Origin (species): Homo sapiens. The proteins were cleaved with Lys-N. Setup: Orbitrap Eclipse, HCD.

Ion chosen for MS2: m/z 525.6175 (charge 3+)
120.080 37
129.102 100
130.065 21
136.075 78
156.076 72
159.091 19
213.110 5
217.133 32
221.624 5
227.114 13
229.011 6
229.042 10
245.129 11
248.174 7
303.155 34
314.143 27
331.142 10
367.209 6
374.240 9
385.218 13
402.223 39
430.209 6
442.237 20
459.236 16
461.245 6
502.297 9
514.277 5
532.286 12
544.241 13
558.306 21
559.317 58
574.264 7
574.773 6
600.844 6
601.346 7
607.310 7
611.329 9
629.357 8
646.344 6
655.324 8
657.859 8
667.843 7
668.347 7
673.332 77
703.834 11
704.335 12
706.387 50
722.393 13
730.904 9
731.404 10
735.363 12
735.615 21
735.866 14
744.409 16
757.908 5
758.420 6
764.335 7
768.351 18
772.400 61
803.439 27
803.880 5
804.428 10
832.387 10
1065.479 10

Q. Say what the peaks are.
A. b6 (673.332), b7 (772.400), y7 (559.317), y8 (706.387), y9²⁺ (402.223), imm. F (120.080), y9 (803.439), b5 (558.306), b4 (459.236), a7 (744.409), internal-C[+57.0215]AV (331.142), y4 (374.240), y6 (502.297), b6-H2O (655.324), internal-C[+57.0215]AVV (430.209)

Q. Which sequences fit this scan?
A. KC[+57.0215]AVVDVPFGGAKAGV
Posterior probability: 99%
Runners-up: none found

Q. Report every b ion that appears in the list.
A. b4, b5, b6 and b7.